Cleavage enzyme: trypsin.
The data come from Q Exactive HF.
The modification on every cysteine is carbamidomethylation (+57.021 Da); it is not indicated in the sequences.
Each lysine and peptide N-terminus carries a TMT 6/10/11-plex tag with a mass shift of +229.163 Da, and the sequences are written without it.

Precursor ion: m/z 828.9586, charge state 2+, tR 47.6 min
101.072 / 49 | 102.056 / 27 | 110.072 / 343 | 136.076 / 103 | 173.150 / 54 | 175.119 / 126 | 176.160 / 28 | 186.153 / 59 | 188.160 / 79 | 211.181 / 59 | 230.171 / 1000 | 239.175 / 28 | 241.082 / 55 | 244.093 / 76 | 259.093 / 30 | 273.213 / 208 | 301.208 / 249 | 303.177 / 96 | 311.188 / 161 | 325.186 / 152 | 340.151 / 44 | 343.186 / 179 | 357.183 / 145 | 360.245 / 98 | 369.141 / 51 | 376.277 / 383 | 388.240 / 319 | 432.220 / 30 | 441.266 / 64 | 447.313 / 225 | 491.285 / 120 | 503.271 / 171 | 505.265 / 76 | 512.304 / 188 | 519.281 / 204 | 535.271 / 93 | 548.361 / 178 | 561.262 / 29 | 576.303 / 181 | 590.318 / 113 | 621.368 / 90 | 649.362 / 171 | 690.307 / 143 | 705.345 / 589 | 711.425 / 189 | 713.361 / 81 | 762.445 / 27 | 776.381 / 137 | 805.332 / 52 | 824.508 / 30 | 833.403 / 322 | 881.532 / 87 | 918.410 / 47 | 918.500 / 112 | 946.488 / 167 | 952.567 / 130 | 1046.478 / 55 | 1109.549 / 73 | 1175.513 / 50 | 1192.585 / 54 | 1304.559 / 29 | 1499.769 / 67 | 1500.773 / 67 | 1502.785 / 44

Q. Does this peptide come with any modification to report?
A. The answer is yes: oxidation on M1.

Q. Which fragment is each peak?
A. intact tag (230.171), b5 (705.345), y1 (376.277), y2 (447.313), b3 (519.281), b4-CH4SO (512.304), b4 (576.303), y6 (952.567), a3 (491.285), Imm-Y (136.076), b9-H2O (1192.585), Imm-Q (101.072), Imm-E (102.056)

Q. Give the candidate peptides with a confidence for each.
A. M(ox)AAGETQLYAK, 0.95

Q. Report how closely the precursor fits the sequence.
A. From the calculated m/z, 828.9552, an error of +4.1 ppm follows.

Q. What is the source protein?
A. Ubiquitin-associated and SH3 domain-containing protein A (Ubash3a, Q3V3E1), residues 1 to 11.